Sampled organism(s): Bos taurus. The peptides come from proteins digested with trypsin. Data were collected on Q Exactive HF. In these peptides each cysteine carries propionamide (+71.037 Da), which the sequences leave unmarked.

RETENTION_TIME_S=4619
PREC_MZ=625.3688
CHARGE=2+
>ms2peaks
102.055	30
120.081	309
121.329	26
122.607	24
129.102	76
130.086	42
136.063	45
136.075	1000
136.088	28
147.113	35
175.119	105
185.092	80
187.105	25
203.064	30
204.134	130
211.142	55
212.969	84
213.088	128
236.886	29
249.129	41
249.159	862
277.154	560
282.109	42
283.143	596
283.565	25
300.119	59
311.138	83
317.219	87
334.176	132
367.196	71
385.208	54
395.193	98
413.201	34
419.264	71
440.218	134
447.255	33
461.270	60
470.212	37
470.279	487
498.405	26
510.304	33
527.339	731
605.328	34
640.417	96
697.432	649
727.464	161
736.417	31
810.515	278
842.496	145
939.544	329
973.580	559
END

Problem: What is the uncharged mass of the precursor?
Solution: Taking the proton mass 1.00728 off the m/z and then multiplying by 2 gives 1248.723 Da.

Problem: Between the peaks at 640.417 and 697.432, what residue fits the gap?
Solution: The gap comes to 57.015. The residue that fits is glycine (G), residue mass 57.021.

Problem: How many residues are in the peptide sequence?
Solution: 11 residues in total.

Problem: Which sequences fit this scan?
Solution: YIYLGIPAALR
Reliability: firm, 99%

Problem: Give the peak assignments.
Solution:
m/z 136.075: immonium Y
m/z 175.119: y1
m/z 211.142: internal IP
m/z 249.159: a2
m/z 277.154: b2
m/z 334.176: internal YLG
m/z 440.218: b3
m/z 510.304: y5-NH3
m/z 640.417: y6
m/z 697.432: y7
m/z 810.515: y8
m/z 973.580: y9

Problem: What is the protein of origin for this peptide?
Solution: Solute carrier organic anion transporter family member (SLCO1A2, A0ABI0NKX7), residues 610 to 620.

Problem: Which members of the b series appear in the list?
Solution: b2 and b3.

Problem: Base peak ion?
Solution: Peak m/z 136.075 -> immonium Y: the immonium ion of tyrosine.

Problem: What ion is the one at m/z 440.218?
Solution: The identity of the m/z 440.218 peak is b3: the first 3 residues (YIY), charge 1+.